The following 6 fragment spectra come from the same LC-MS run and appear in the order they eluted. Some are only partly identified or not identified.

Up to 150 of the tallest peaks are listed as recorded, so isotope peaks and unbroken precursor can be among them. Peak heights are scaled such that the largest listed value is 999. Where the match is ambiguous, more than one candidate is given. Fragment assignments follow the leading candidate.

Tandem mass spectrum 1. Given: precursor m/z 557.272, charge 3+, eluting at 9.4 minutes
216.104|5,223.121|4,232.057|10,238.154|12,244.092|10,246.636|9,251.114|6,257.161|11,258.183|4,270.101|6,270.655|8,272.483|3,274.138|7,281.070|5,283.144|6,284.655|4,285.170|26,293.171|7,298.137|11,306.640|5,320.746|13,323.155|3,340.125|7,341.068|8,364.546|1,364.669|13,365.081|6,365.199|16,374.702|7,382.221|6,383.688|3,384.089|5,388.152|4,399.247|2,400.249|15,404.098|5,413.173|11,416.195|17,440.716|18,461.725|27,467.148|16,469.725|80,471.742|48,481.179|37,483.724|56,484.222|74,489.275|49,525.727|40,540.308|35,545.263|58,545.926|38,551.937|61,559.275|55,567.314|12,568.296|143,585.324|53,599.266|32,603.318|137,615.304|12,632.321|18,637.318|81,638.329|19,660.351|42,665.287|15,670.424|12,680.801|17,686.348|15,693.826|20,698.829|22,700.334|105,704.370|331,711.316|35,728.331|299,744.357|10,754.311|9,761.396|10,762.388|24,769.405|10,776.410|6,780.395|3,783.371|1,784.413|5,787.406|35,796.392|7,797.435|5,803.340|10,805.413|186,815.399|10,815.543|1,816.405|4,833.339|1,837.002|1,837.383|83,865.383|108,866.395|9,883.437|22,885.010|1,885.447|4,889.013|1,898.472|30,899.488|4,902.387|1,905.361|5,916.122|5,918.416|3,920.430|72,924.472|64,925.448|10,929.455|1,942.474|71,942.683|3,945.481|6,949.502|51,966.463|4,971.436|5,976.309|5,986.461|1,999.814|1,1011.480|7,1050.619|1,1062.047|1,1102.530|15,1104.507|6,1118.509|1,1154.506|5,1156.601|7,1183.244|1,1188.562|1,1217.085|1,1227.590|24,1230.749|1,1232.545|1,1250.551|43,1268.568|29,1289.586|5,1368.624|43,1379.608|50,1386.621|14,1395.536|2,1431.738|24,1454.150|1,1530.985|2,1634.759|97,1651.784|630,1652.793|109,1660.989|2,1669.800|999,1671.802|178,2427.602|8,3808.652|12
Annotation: y4 (489.275), y5 +N (603.318), y6 +T (704.370), y7 +T (805.413), y8 +H (942.474), y8++ (471.742), b2 +[Carbamidomethyl]-RA (285.170), b3 +P (382.221), b4 +W (568.296), b4++ (284.655), b5 +C[Carbamidomethyl] (728.331), b5++ (364.669), b6 +H (865.383), b7++ +T (483.724), b10 +TNS (1268.568), y2-NH3 (257.161), y6-H2O (686.348), y7-H2O (787.406), y8-H2O (924.472), y8-NH3 (925.448), y11-NH3 (1368.624), b3-NH3 (365.199), b5-NH3 (711.316), b8-NH3++ (525.727), b10-H2O (1250.551), b11-NH3 (1379.608), a4 (540.308), a5 (700.334), prec (1669.800)
Proposed peptide: [Carbamidomethyl]-RAPWC[Carbamidomethyl]HTTNSQVR
P(correct): 70%
Competing matches: none found
Observed mass: 1668.794 Da

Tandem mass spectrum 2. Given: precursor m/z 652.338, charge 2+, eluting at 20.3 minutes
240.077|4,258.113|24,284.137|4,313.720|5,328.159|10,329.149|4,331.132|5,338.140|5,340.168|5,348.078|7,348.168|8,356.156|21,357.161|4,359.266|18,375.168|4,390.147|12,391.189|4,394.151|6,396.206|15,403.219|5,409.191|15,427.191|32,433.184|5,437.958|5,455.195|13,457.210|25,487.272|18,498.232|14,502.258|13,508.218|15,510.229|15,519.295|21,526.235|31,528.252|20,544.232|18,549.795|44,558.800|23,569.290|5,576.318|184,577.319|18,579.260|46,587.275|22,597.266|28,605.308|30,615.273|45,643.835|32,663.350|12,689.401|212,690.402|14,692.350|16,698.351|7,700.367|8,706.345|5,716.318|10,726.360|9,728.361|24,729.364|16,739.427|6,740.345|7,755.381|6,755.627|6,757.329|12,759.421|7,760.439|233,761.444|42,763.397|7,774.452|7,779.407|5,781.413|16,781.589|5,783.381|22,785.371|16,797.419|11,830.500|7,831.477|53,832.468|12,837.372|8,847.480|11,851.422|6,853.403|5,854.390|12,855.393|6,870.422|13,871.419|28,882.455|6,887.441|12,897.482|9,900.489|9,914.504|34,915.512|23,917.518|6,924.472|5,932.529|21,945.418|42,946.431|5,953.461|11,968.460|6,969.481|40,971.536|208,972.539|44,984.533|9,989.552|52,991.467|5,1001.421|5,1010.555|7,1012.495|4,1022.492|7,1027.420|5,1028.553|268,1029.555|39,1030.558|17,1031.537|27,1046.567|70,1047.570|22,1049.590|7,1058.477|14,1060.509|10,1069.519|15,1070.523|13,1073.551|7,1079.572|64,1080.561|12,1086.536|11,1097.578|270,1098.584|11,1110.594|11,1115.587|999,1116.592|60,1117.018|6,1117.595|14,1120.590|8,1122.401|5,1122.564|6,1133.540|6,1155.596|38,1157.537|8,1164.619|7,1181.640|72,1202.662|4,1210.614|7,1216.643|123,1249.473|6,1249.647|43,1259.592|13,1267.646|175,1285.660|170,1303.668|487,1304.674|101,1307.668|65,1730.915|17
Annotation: y3 +LVK (359.266), y4 +C[Carbamidomethyl] (519.295), y5 +G (576.318), y6 +L (689.401), y7 +A (760.439), y8 +A (831.477), y9 +T (932.529), y10 +G (989.552), y11 +G (1046.567), y12 +S[Dehydrated] (1115.587), y13 +T (1216.643), b3 +STS[Dehydrated] (258.113), b7 (544.232), b8 +A (615.273), b9 +L (728.361), b10 +G (785.371), b11 +C[Carbamidomethyl] (945.418), b12 +L (1058.477), y9-H2O (914.504), y10-H2O (971.536), y11-H2O (1028.553), y12-H2O (1097.578), y12-NH3++ (549.795), b6-H2O (455.195), b7-H2O (526.235), b8-H2O (597.266), a8 (587.275), a9 (700.367), prec-NH3++ (643.835), prec (1303.668), y5 13C (577.319), y6 13C (690.402), b9 13C (729.364), y7 13C (761.444), y9-H2O 13C (915.512), y10-H2O 13C (972.539), y11-H2O 13C (1029.555), y11-H2O 13C2 (1030.558), y11 13C (1047.570), y12-H2O 13C (1098.584), y12 13C (1116.592), y12 13C2 (1117.595), prec 13C (1304.674)
Proposed peptide: STS[Dehydrated]GGTAALGC[Carbamidomethyl]LVK
P(correct): 75%
Competing matches: STSGGT[Dehydrated]AALGC[Carbamidomethyl]LVK 10%
Too few site-determining ions to place the modification firmly.
Observed mass: 1302.661 Da

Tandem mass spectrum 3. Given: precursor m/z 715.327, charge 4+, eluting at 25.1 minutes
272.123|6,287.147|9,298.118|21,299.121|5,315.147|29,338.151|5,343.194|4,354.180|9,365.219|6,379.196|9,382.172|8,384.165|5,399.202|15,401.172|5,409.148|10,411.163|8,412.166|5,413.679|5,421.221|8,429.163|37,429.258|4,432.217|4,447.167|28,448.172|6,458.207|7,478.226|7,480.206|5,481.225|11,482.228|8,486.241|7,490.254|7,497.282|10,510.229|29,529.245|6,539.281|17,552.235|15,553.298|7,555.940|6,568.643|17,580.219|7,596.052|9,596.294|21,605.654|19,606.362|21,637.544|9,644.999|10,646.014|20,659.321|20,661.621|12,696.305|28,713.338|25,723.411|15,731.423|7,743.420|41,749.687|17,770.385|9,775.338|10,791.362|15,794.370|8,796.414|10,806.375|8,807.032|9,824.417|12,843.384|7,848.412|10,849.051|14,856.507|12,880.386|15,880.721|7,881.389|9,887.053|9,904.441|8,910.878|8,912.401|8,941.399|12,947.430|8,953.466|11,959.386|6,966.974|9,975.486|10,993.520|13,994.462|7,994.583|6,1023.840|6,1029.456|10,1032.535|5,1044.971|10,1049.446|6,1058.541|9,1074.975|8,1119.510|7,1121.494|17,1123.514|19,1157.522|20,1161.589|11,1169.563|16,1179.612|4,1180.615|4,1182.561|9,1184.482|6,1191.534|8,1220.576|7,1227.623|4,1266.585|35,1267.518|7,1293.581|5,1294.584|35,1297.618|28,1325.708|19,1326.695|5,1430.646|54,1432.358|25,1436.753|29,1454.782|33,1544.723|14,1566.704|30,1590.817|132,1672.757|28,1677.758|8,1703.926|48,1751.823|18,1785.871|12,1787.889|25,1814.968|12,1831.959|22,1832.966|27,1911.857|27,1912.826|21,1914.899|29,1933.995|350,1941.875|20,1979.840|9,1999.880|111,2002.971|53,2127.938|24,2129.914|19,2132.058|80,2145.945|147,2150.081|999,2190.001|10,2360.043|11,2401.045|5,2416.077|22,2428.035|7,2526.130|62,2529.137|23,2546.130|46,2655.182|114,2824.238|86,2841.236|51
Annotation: y4 (539.281), y10 (1297.618), y14 (1751.823), y15 +C[Carbamidomethyl] (1911.857), y17 +FS (2145.945), y20 +GNV (2416.077), b2 +WQ (315.147), b6 (713.338), b8 +FS (947.430), b11 +C[Carbamidomethyl]SV (1293.581), y5-NH3 (659.321), y17-H2O (2127.938), y21-H2O (2526.130), y22-NH3 (2655.182), b2-NH3 (298.118), b6-NH3 (696.305), b7-NH3 (843.384), a2 (287.147), b2-NH3 13C (299.121)
Proposed peptide: WQQGNVFSC[Carbamidomethyl]SVMHEALH[Carbamidomethyl]NHYTQK
P(correct): 15%
Competing matches: WQQGNVFSC[Carbamidomethyl]SVMHEALHNH[Carbamidomethyl]YTQK 15%; WQQGNVFSC[Carbamidomethyl]SVMHE[Carbamidomethyl]ALHNHYTQK 10%
Too few site-determining ions to place the modification firmly.
Observed mass: 2857.279 Da

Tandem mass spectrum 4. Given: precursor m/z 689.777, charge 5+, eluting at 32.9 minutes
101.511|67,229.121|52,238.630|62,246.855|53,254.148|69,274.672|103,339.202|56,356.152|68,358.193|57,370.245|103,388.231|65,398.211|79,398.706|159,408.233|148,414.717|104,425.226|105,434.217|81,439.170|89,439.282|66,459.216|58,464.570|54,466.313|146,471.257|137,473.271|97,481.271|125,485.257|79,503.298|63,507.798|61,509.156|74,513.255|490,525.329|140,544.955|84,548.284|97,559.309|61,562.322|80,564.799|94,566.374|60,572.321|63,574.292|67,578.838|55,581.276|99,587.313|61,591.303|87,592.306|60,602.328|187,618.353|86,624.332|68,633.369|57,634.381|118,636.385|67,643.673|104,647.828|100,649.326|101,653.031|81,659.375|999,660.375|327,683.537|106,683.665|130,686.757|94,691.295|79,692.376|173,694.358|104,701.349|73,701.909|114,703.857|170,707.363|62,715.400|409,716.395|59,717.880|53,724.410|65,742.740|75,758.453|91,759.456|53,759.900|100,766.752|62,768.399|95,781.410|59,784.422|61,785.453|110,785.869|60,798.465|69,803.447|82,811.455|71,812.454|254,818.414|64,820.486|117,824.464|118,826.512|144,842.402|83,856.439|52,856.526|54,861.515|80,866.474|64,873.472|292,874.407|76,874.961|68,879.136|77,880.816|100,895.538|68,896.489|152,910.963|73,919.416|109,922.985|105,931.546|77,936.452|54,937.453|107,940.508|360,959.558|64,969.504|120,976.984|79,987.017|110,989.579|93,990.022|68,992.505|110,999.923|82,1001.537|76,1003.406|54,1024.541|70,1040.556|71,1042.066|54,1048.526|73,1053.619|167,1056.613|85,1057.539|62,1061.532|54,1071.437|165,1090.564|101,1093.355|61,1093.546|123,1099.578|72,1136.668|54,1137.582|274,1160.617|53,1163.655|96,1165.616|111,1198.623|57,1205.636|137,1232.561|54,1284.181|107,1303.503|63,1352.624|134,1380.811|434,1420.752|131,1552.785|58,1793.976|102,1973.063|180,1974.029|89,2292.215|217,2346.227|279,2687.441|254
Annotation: y5 (562.322), y6 +P (659.375), y7 +V (758.453), y8 +D (873.472), y17++ (922.985), b4 (473.271), b6 +EL (715.400), b7 +P (812.454), b8 +Q (940.508), b21 (2346.227), b24 +ILD (2687.441), b24+++ (896.489), b28+++ (1024.541), y8-NH3 (856.439), b7-NH3++ (398.211), b11-H2O++ (618.353), int LPQ (339.202), y6 13C (660.375), y7 13C (759.456)
Proposed peptide: KKTDELPQLVTLPHPN[Deamidated]LHGPEILDVPSTVQK
P(correct): 55%
Competing matches: none found
Observed mass: 3443.849 Da

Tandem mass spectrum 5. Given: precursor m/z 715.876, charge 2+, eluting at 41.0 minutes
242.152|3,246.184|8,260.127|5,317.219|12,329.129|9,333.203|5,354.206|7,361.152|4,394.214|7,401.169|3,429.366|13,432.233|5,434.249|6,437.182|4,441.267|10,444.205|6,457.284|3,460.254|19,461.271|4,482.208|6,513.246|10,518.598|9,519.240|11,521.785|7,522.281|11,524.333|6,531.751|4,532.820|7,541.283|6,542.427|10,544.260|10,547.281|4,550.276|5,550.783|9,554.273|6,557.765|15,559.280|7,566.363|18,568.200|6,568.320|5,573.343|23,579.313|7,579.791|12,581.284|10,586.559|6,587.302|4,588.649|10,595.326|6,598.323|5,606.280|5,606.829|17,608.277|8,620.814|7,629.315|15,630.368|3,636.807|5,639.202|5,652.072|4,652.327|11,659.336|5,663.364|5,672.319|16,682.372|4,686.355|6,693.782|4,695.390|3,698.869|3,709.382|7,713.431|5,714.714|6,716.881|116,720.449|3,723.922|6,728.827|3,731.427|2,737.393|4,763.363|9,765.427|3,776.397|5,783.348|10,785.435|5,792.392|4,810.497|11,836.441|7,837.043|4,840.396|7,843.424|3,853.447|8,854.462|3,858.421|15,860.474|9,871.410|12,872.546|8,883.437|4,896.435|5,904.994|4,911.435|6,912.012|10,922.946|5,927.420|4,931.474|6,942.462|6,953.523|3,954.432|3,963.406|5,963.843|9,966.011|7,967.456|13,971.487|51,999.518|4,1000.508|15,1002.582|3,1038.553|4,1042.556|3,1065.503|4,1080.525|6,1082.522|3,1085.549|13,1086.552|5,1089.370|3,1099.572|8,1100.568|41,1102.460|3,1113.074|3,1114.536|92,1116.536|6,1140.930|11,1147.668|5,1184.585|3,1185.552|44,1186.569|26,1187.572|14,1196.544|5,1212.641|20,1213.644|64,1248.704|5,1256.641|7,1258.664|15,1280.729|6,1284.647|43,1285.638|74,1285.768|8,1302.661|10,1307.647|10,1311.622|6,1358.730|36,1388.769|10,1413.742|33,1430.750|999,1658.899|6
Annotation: y2 +VK (246.184), y3 +A (317.219), y7 (858.421), y8 +L (971.487), y9 +Q (1099.572), y9++ (550.276), y10 +I (1212.641), y10++ (606.829), b4 (460.254), b5 +L (573.343), b9 (1114.536), b10 +A (1185.552), b11 +V (1284.647), y7-H2O (840.396), y9-NH3 (1082.522), y9-H2O++ (541.283), y10-NH3++ (598.323), a11 (1256.641), prec (1430.750)
Proposed peptide: AFIQLWAFDAVK and a sodium ion in place of a proton (+21.982 Da), position not fixed by the fragments
P(correct): 90%
Competing matches: none found
Observed mass: 1429.737 Da

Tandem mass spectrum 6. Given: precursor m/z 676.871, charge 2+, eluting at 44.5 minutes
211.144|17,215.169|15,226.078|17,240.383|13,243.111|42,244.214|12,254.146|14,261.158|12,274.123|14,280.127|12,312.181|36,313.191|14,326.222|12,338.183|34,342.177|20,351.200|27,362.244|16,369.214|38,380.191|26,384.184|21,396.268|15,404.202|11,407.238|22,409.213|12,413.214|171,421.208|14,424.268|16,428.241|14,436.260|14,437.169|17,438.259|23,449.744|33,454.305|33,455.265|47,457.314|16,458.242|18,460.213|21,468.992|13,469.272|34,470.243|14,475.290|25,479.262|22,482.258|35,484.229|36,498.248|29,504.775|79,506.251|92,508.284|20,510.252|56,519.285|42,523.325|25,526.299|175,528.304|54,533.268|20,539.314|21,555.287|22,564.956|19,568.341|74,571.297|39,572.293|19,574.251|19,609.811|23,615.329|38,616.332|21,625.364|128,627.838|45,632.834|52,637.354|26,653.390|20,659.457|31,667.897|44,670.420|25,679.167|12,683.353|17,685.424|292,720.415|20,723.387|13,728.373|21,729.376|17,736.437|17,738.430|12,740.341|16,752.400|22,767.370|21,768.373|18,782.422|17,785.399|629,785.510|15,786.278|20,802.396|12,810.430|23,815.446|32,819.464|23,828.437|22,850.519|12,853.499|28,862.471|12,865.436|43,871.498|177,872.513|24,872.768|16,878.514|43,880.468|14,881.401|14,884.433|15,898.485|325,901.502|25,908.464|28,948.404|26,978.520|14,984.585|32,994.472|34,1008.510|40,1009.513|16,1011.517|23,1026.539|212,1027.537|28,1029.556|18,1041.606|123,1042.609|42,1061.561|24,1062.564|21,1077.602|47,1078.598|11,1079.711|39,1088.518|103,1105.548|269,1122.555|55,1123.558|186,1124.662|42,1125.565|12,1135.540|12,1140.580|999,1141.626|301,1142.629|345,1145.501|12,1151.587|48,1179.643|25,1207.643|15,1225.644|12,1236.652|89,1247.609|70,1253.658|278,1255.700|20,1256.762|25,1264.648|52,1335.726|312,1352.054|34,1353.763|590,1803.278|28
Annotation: y3 +HEK (413.214), y4 +L (526.299), y5 +V (625.364), y5++ (313.191), y6 +C[Carbamidomethyl] (785.399), y7 +L (898.485), y7++ (449.744), y8 +Q (1026.539), y9 +N (1140.580), y10 +L (1253.658), b4 (455.265), b5 +L (568.341), b6 +C[Carbamidomethyl] (728.373), b9 +VLH (1077.602), y4-H2O (508.284), y7-H2O (880.468), y8-H2O (1008.510), y8-H2O++ (504.775), y9-H2O (1122.555), y9-NH3 (1123.558), y10-NH3 (1236.652), b7-NH3 (810.430), int NQ (243.111), int LC[Carbamidomethyl] (274.123), int LHE (380.191), int VLHE (479.262), int C[Carbamidomethyl]VLH (510.252), b6 13C (729.376), y8-H2O 13C (1009.513), y8 13C (1027.537), b9 13C (1078.598)
Proposed peptide: VLNQLC[Carbamidomethyl]VLHEK
P(correct): 99%
Competing matches: none found
Modifications: carbamidomethylation on C6
Formula: C59H101N17O17S
Observed mass: 1351.727 Da

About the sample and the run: The origin of the sample is Homo sapiens. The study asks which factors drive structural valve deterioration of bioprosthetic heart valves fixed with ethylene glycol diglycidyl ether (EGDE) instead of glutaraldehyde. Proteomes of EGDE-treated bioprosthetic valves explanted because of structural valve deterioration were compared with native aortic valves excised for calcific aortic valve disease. The digest was prepared with trypsin. The data come from maXis.